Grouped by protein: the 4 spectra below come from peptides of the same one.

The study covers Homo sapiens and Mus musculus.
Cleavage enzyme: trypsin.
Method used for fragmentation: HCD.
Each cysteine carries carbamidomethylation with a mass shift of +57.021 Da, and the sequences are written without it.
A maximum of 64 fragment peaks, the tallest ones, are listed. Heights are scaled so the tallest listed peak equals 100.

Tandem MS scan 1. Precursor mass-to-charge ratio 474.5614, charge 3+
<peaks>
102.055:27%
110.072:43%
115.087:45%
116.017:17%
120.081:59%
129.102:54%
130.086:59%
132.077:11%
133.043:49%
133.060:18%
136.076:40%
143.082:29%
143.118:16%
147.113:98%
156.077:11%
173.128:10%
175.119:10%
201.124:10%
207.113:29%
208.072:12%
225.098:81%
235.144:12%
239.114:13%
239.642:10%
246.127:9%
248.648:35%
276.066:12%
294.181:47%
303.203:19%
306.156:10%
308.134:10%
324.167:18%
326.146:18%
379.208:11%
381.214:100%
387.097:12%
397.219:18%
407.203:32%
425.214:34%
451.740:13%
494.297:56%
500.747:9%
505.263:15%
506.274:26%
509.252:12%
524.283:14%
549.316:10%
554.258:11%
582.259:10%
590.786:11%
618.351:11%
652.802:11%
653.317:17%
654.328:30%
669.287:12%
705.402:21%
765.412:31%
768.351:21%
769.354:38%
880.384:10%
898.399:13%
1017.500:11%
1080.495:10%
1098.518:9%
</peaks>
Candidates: {"VSHTVEDCLSFK": "almost certain, 99%"}
Ion assignments:
  147.113 y1
  294.181 y2
  381.214 y3
  494.297 y4
  654.328 y5
  769.354 y6
  898.399 y7
  1098.518 y9
  324.167 b3
  425.214 b4
  524.283 b5
  768.351 b7
  129.102 y1-H2O
  130.086 y1-NH3
  880.384 y7-H2O
  1080.495 y9-H2O
  652.802 y11-H2O++
  306.156 b3-H2O
  407.203 b4-H2O
  506.274 b5-H2O
  397.219 a4
  173.128 TV-CO internal
  201.124 TV internal
  225.098 SH internal
  239.114 HT internal
  276.066 DC internal
  308.134 SHT-H2O internal
  326.146 SHT internal
  102.055 imm E
  110.072 imm H
  120.081 imm F
  133.043 imm C(cam)

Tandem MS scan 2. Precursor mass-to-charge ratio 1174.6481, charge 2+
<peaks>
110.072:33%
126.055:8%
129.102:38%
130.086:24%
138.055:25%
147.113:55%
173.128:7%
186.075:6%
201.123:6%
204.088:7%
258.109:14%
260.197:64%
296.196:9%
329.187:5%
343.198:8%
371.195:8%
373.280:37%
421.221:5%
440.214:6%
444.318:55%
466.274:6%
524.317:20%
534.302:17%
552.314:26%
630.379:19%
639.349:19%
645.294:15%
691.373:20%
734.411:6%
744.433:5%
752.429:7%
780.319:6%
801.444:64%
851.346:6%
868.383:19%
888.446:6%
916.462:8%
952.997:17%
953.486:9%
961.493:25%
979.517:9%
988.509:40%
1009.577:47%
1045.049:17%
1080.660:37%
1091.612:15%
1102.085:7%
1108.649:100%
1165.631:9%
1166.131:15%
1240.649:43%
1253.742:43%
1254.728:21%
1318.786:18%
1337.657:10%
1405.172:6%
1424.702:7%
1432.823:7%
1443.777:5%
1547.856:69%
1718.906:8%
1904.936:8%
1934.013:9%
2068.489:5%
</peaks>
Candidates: {"ISLTHSLTRVPINDGNGEAILK": "almost certain, 99%"}
Ion assignments:
  147.113 y1
  260.197 y2
  373.280 y3
  444.318 y4
  630.379 y6
  744.433 y7
  801.444 y8
  916.462 y9
  1240.649 y12
  1934.013 y18
  201.123 b2
  552.314 b5
  639.349 b6
  752.429 b7
  1009.577 b9
  1108.649 b10
  1318.786 b12
  1432.823 b13
  1547.856 b14
  1718.906 b16
  952.997 b18++
  988.509 b19++
  1045.049 b20++
  129.102 y1-H2O
  130.086 y1-NH3
  296.196 b3-H2O
  534.302 b5-H2O
  734.411 b7-H2O
  1091.612 b10-NH3
  979.517 b19-H2O++
  173.128 a2
  524.317 a5
  1165.631 parent-H2O++
  1166.131 parent-NH3++
  258.109 GEA internal
  371.195 GEAI internal
  440.214 PIND internal
  110.072 imm H

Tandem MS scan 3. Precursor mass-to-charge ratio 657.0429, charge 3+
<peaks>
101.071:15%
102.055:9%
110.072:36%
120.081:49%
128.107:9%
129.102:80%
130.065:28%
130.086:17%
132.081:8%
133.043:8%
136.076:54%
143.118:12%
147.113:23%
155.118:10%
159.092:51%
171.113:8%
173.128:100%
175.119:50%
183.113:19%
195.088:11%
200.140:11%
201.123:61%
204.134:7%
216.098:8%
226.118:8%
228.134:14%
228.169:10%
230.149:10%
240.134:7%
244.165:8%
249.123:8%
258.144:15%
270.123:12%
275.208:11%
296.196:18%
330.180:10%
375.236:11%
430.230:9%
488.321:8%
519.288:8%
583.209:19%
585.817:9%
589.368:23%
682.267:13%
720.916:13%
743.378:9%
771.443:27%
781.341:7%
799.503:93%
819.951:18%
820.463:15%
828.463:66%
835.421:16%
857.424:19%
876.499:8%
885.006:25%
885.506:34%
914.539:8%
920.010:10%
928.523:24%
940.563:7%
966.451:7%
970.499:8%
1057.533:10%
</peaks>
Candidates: {"LSINTQNKRDPLTITVR": "almost certain, 99%"}
Ion assignments:
  175.119 y1
  375.236 y3
  488.321 y4
  589.368 y5
  799.503 y7
  914.539 y8
  720.916 y12++
  771.443 y13++
  828.463 y14++
  885.006 y15++
  928.523 y16++
  201.123 b2
  585.817 b10++
  819.951 y14-NH3++
  876.499 y15-NH3++
  920.010 y16-NH3++
  183.113 b2-H2O
  296.196 b3-H2O
  173.128 a2
  200.140 IN-CO internal
  216.098 NT internal
  228.134 IN internal
  101.071 imm Q
  885.506 y15++ M+1

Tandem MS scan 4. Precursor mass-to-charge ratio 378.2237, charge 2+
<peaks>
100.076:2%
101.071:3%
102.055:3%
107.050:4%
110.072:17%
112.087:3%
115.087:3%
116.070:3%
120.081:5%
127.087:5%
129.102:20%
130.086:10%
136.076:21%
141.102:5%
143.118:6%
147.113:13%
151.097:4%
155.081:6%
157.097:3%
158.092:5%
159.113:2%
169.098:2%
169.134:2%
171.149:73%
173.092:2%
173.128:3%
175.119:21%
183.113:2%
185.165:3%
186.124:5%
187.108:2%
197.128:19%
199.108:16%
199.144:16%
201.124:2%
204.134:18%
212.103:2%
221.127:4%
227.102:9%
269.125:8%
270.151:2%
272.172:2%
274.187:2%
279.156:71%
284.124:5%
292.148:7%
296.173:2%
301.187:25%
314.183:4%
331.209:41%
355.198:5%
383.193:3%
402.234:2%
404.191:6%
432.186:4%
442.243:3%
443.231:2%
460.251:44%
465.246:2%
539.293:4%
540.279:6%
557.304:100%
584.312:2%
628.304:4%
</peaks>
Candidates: {"VVPEGVR": "almost certain, 99%"}
Ion assignments:
  175.119 y1
  274.187 y2
  331.209 y3
  460.251 y4
  557.304 y5
  279.156 y5++
  199.144 b2
  158.092 y1-NH3
  314.183 y3-NH3
  442.243 y4-H2O
  539.293 y5-H2O
  540.279 y5-NH3
  270.151 y5-H2O++
  171.149 a2
  129.102 GV-CO internal
  157.097 GV internal
  169.134 VP-CO internal
  197.128 VP internal
  199.108 PE-CO internal
  227.102 PE internal
  284.124 PEG internal
  383.193 VPEG internal
  102.055 imm E
  112.087 imm R-NH3

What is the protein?
Complement C3 (C3, Q2UVX4, Bos taurus).